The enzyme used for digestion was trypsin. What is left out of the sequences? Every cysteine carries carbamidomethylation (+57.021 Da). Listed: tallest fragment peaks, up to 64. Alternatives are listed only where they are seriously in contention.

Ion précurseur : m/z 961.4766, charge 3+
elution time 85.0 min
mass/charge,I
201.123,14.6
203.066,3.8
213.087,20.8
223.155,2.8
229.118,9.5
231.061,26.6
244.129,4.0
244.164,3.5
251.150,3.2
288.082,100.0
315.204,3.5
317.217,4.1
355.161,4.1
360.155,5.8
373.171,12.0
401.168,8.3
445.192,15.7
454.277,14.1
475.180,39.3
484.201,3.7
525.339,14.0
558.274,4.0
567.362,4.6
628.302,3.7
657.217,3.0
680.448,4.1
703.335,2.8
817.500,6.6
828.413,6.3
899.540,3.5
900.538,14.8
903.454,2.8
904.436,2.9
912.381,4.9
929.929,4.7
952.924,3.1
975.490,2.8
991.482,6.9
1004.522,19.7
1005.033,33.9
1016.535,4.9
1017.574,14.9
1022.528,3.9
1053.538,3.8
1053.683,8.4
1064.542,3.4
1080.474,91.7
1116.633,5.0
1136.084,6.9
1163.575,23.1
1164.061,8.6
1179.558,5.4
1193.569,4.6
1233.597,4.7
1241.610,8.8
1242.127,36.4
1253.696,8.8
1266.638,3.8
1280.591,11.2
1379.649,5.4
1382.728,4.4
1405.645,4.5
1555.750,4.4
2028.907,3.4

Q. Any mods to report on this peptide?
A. No, nothing to report.

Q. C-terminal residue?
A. K = lysine.

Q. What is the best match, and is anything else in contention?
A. DDGLPDFDPENATLEHVAEHIIHIGK (probable)

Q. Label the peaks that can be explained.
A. b3 = 288.082 | PDFD internal = 475.180 | b2 = 231.061 | y18 2+ = 1004.522 | y9 = 1017.574 | y4 = 454.277 | a4 = 373.171 | y11 = 1253.696 | y22 2+ = 1241.610 | b4 = 401.168 | y7 = 817.500 | PDF internal = 360.155 | y10 = 1116.633 | y5 = 567.362 | y12 = 1382.728 | y6 = 680.448 | y3 = 317.217 | y19-NH3 2+ = 1053.538 | a2 = 203.066

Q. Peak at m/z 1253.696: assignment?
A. The ion observed at m/z 1253.696 is y11. It represents the last 11 residues (HVAEHIIHIGK), charge 1+.

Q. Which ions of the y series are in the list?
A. y3, y4, y5, y6, y7, y9, y10, y11, y12, y18 and y22.

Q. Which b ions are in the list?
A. b2, b3 and b4.